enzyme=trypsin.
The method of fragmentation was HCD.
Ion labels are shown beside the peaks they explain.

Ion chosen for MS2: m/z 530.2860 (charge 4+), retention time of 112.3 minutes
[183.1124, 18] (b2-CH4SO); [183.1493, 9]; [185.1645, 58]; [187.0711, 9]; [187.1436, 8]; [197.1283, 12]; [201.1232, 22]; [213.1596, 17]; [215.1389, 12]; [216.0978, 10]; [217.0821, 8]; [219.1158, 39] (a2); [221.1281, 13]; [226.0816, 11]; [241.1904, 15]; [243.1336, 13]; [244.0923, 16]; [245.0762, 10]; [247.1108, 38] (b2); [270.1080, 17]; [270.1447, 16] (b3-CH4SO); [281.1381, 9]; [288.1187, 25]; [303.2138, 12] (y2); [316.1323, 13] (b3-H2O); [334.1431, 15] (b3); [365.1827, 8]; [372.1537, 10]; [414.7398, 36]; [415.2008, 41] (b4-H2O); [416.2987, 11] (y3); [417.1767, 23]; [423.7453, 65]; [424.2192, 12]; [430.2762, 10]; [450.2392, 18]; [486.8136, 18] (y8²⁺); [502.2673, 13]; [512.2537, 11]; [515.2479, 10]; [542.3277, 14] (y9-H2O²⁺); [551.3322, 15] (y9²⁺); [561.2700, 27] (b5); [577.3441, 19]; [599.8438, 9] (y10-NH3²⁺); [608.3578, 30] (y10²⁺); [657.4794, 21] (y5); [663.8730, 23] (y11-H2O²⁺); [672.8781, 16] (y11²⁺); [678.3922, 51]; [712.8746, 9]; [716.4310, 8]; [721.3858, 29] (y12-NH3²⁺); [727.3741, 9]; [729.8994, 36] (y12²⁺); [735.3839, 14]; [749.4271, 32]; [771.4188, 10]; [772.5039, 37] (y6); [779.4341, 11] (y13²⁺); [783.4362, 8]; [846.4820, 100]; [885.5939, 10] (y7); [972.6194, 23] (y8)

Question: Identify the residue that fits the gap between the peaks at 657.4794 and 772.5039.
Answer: Measured gap 115.0245 versus residue mass 115.0269: a match to aspartate (D).

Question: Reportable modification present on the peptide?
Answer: Reportable modification: yes; oxidation on M1.

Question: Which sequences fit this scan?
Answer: M[+15.9949]VSVQVNENESIDKLLKR
Reliability: 0.99

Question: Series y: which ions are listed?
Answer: y2, y3, y5, y6, y7, y8, y9, y10, y11, y12 and y13.

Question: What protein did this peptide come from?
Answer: Small ribosomal subunit protein bS21 (rpsU, Q8KB70), residues 1 to 18.

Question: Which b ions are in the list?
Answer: b2, b3 and b5.